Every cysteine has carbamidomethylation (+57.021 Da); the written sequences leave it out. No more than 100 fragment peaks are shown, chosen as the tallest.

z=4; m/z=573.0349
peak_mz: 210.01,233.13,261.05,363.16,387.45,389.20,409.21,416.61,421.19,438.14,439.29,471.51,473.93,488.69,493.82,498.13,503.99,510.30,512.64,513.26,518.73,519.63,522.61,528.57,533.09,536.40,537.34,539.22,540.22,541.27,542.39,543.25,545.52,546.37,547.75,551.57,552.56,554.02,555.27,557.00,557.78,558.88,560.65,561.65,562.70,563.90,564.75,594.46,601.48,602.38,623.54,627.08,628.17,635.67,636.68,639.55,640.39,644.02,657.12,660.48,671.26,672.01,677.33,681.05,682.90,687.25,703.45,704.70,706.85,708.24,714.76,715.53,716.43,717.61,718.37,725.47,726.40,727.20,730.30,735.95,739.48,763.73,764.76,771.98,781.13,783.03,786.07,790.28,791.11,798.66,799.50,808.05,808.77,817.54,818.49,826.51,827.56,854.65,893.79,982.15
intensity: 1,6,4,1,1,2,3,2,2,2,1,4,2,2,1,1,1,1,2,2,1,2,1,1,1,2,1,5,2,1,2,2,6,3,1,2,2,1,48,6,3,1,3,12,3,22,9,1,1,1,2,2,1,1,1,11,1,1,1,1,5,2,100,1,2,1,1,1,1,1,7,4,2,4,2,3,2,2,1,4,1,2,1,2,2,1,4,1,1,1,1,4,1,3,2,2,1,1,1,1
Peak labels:
| m/z | ion |
|---|---|
| 438.14 | y4 |
| 539.22 | y5 +T |
| 725.47 | y7 +SV |
| 639.55 | y17(3+) |
| 677.33 | y18(3+) +L |
| 261.05 | b2 +FL |
| 233.13 | a2 |
| 540.22 | y5 M+1 |
Best candidate: FLLNMQHSEGIYMSVTGHPK
P(correct): 99%
Also possible: none
Theoretical neutral mass: 2288.1082 Da | Matched intensity: 34% | Cleavages seen: 5 of 19 | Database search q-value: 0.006 | Protein: Uncharacterized protein (CHLRE_07g321400v5, A0A2K3DJ22) | Organism: Chlamydomonas reinhardtii | Measured neutral mass: 2288.110 Da

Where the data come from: Sample organism: Chlamydomonas reinhardtii. Sample details: run type: fraction series; strain: UTEX 2337 (cell wall-less); material: whole cells; extract: nuclear extract (CelLytic PN kit); method: size exclusion fractionation (BioSep-SEC-s4000), Orbitrap Fusion; fraction: 14. Enzymatic digestion was performed using trypsin. The fragment scans are low resolution (about ±0.5 m/z).